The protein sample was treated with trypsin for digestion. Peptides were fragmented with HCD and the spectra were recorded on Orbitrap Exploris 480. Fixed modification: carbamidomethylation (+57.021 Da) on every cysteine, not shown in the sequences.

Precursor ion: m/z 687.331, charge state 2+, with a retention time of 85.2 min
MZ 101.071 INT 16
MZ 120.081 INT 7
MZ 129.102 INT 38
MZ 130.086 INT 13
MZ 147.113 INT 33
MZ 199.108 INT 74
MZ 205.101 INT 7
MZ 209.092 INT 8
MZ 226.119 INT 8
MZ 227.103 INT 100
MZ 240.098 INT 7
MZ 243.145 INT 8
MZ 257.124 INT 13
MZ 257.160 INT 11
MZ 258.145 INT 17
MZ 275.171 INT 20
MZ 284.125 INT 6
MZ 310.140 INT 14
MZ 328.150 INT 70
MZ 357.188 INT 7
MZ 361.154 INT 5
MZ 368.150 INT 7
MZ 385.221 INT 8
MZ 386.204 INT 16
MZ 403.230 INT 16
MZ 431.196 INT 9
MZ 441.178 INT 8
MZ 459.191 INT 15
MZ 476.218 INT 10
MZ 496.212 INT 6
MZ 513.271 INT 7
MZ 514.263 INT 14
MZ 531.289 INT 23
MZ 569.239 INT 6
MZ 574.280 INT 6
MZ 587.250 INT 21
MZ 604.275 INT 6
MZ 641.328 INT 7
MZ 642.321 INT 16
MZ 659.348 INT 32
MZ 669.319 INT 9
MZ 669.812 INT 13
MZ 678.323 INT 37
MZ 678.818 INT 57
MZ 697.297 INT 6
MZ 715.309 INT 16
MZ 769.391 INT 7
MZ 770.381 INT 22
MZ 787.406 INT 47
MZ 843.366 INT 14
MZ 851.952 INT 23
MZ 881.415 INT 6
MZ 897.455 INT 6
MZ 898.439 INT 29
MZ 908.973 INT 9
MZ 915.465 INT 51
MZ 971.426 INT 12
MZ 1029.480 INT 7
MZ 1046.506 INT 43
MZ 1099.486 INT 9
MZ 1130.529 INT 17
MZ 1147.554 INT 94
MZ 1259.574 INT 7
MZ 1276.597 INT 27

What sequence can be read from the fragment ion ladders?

Given a precursor m/z of 687.331 and a charge of 2+, the neutral mass equals 1372.647 Da.

y ions read from the C-terminal end; the starting point is water plus a proton (19.018):
y1 147.113: +128.095 = K
y2 275.171: +128.058 = Q
y3 403.230: +128.059 = Q
y4 531.289: +128.059 = Q
y5 659.348: +128.059 = Q
y6 787.406: +128.058 = Q
y7 915.465: +128.059 = Q
y8 1046.506: +131.041 = M
y9 1147.554: +101.048 = T
y10 1276.597: +129.043 = E
Subtract the last y ion from the whole peptide (MH+): 97.06 = P

Here is the b series, read from the N-terminus and starting from a proton (1.007):
b2 227.103: +226.096 = a gap that fits E + P (order open)
b3 328.150: +101.047 = T
b4 459.191: +131.041 = M
b5 587.250: +128.059 = Q
b6 715.309: +128.059 = Q
b7 843.366: +128.057 = Q
b8 971.426: +128.060 = Q
b9 1099.486: +128.060 = Q
MH+ - H2O - last b ion: 256.16 = a gap that fits K + Q (order open)

PETMQQQQQQK, calculated mass 1372.641 Da, is the peptide that was matched.

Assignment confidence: 0.99
Annotated peaks:
imm Q: 101.071
y1-H2O: 129.102
y1-NH3: 130.086
y1: 147.113
a2: 199.108
b2-H2O: 209.092
b2: 227.103
internal-QQ: 257.124
y2-H2O: 257.160
y2-NH3: 258.145
y2: 275.171
b3-H2O: 310.140
b3: 328.150
internal-TMQ: 361.154
y3-H2O: 385.221
y3-NH3: 386.204
y3: 403.230
a4: 431.196
b4-H2O: 441.178
b4: 459.191
y4-NH3: 514.263
y4: 531.289
b5-H2O: 569.239
y9²⁺: 574.280
b5: 587.250
y5-NH3: 642.321
y5: 659.348
p-H2O²⁺: 678.323
p-NH3²⁺: 678.818
b6-H2O: 697.297
b6: 715.309
y6-NH3: 770.381
y6: 787.406
b7: 843.366
y7-NH3: 898.439
y7: 915.465
b8: 971.426
y8-NH3: 1029.480
y8: 1046.506
b9: 1099.486
y9-NH3: 1130.529
y9: 1147.554
y10-NH3: 1259.574
y10: 1276.597